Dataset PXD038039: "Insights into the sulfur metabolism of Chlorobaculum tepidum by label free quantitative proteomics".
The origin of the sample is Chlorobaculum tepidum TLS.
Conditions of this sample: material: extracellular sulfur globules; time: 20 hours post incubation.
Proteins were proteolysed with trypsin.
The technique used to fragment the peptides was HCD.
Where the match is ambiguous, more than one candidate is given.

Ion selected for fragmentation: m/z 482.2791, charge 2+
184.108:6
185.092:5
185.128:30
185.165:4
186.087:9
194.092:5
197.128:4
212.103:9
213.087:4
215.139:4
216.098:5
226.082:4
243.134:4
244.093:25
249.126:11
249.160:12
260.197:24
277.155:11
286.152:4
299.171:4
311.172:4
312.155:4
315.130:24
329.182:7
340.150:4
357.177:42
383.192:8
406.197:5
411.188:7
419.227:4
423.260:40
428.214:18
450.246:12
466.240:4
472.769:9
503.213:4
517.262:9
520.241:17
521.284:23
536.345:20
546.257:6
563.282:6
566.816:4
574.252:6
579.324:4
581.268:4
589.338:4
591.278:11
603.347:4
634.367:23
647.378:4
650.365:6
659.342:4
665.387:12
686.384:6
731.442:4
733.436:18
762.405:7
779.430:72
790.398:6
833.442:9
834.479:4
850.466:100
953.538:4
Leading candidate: IANELYLK (99%)
Chemical formula: C45H74N10O13; Monoisotopic mass: 962.5437 Da; Precursor mass error: -0.0 ppm; Matched intensity: 65%; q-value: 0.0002; Species: Chlorobaculum tepidum; Precursor neutral mass: 962.544 Da; Order not shown by the fragments: L7-K8
Marked peaks:
- 185.128: b2
- 186.087: internal AN
- 215.139: internal EL-CO
- 216.098: internal NE-CO
- 226.082: internal NE-H2O
- 243.134: internal EL
- 244.093: internal NE
- 249.160: internal LY-CO
- 260.197: y2
- 277.155: internal LY
- 299.171: b3
- 315.130: internal ANE
- 357.177: internal NEL
- 406.197: internal ELY
- 411.188: b4-NH3
- 423.260: y3
- 428.214: b4
- 520.241: internal NELY
- 536.345: y4
- 647.378: y5-H2O
- 665.387: y5
- 762.405: y6-NH3
- 779.430: y6
- 833.442: y7-NH3
- 850.466: y7
Likely co-fragmented peptide: QTVLAFQR (2+), giving b3 329.182, y3 450.246, y4 521.284, y5 634.367, y6 733.436, y7 834.479